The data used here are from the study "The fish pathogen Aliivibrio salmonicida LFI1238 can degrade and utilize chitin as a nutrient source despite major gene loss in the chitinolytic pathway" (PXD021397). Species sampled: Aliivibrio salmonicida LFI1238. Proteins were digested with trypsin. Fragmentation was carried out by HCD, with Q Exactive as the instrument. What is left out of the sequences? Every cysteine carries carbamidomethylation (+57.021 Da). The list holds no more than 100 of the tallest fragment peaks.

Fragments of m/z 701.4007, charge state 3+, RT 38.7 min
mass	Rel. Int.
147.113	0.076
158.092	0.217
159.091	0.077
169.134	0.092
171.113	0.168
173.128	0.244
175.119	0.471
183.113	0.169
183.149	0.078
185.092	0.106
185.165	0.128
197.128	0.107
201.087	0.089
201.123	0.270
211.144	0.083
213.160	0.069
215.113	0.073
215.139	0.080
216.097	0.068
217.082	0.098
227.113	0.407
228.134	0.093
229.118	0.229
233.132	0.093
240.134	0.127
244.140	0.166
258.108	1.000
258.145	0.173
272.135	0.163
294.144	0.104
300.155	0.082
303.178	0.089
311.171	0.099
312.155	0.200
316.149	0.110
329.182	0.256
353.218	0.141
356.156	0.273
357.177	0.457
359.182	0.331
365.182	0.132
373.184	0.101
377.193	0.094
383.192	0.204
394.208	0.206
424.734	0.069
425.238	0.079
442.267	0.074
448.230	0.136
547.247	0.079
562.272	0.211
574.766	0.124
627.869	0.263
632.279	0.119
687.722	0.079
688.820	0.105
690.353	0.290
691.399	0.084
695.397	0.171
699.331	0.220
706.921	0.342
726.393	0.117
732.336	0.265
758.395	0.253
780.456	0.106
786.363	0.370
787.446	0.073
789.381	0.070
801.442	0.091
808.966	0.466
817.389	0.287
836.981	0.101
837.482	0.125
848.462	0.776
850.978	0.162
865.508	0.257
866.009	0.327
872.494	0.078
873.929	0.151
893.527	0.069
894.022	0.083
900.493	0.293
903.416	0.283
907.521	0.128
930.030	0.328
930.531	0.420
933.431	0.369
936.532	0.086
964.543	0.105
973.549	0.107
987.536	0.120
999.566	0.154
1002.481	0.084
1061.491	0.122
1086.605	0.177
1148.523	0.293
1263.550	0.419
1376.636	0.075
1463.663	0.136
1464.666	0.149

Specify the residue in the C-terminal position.
Arginine (R).

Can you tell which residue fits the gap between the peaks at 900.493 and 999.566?
The observed gap, 99.073, agrees with the residue mass of valine (V), 99.068.

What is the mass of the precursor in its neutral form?
With 1.00728 as the proton mass, (m/z − 1.00728) × 3 = 2101.180 Da.

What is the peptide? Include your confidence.
SREIGFPLVVRPSYVLGGR
How sure: 0.99

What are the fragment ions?
175.119: y1, 848.462: y8, 424.734: y8^2, 706.921: y13^2, 780.456: y14^2, 808.966: y15^2, 865.508: y16^2, 930.030: y17^2, 244.140: b2, 373.184: b3, 690.353: b6, 394.208: b7^2, 900.493: b8, 999.566: b9, 627.869: b11^2, 801.442: b14^2, 850.978: b15^2, 907.521: b16^2, 964.543: b18^2, 158.092: y1-NH3, 215.113: y2-NH3, 272.135: y3-NH3, 987.536: y9-NH3, 1086.605: y10-NH3, 227.113: b2-NH3, 356.156: b3-NH3, 872.494: a8, 695.397: prec-H2O^3, 228.134: internal LGG, 300.155: internal EIG, 866.009: y16^2+i, 930.531: y17^2+i

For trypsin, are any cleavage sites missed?
The missed-cleavage count is 1, with no cut after R2.